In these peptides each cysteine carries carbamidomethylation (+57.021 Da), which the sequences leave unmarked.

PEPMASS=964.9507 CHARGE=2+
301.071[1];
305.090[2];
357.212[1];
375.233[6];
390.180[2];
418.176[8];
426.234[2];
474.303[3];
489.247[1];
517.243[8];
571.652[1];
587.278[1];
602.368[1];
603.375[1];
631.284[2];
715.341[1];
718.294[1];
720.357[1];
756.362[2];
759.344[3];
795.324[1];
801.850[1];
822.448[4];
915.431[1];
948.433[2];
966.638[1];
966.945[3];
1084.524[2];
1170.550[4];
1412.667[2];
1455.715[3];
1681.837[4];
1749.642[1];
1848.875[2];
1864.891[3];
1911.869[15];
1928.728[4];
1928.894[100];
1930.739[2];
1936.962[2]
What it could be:
  CSGLVNQSNM(+15.99)YGQVTVR	secure
Formula: C78H129N25O28S2; Theoretical neutral mass: 1927.8880 Da; Share of listed intensity explained: 74%; Bonds covered: 10 of 16; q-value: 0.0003; Protein match: Large ribosomal subunit protein mL45 (Mrpl45, Q9D0Q7); Residues whose order the peaks leave open: C1-S2, S8-M10, Y11-G12, T15-R17
Identified fragments: b3 305.090, int(SGLV) 357.212, y3 375.233, a4 390.180, b4 418.176, y4 474.303, a5 489.247, b5 517.243, y5 602.368, b6 631.284, y13 2+ 756.362, b7 759.344, y7 822.448, y10 1170.550, y12 1412.667, y15 1681.837, p 1928.894

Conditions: Sample from Mus musculus. Proteins were subjected to digestion with trypsin. The measurements were made on timsTOF Pro. Peaks come from MaxQuant's processed lists, in which most multiply charged fragments are given as 1+.